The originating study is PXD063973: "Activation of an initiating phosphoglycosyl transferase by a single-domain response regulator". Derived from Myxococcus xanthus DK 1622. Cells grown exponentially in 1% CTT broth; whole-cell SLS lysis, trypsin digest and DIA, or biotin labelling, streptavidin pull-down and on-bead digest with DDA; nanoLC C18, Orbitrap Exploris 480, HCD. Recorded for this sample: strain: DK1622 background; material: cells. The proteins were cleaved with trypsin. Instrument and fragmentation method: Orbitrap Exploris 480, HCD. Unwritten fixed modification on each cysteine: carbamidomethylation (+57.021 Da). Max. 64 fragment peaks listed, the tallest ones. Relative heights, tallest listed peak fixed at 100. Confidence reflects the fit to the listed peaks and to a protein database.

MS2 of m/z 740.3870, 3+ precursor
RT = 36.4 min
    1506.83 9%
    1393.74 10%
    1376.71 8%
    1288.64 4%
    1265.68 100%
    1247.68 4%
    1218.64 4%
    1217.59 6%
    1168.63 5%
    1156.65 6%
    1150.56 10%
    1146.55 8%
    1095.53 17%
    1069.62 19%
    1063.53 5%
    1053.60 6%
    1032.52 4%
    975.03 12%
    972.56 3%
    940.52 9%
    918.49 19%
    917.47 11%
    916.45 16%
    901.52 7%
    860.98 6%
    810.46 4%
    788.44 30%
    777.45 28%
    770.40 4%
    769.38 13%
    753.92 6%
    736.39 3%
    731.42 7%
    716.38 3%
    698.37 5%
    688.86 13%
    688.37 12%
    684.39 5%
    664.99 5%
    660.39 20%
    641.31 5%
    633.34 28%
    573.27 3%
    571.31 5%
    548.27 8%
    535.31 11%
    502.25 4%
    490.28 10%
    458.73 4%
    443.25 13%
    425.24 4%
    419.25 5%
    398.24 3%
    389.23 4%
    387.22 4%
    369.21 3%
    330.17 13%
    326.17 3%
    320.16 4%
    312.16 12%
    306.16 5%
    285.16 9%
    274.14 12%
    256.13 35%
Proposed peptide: ARSEEPVFFSPALGAWVVTR, probability 90%
Error: -6.4 ppm | Bonds covered: 10 of 19 | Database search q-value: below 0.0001 | Protein: Cytochrome P450 family protein (MXAN_4919, Q1D2P8) | Observed mass: 2218.139 Da | Order not fixed by the main ion series: A1-E5, P6-V7, W16-R20
Matched peaks:
- SPA internal, 256.13
- EPV internal, 326.17
- SPAL internal, 369.21
- b8^2, 458.73
- y10^2, 535.31
- b5, 573.27
- y5, 660.39
- b13^2, 716.38
- y6, 731.42
- b7, 769.38
- y7, 788.44
- y8, 901.52
- b8, 916.45
- y9, 972.56
- b9, 1063.53
- y10, 1069.62
- b10, 1150.56
- y11, 1156.65
Looks chimeric with: GLNISFVTTAANDEQGLALMR [z=3] - b3 285.16, y2 306.16, b4 398.24, y3 419.25, y4 490.28, y9 1032.52, y10 1146.55, y11 1217.59, y12 1288.64